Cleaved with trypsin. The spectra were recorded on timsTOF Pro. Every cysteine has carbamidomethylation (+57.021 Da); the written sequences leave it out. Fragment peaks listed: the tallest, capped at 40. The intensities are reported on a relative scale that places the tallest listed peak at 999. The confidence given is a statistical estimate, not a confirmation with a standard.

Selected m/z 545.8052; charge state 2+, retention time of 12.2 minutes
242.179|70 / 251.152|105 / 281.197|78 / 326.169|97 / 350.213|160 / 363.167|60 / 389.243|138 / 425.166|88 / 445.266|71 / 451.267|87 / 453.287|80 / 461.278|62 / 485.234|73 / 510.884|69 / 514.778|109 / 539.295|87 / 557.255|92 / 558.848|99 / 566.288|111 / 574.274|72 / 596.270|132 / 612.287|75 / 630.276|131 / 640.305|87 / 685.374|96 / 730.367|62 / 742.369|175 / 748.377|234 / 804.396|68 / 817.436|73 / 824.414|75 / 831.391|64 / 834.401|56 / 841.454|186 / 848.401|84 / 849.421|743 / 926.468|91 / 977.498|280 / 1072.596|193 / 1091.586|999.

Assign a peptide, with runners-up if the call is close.
IKTETEIEK 0.98

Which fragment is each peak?
389.243 is y3 +IEK, 748.377 is y6 +ETE, 849.421 is y7 +T, 977.498 is y8 +K, 730.367 is y6-H2O, 926.468 is b8-H2O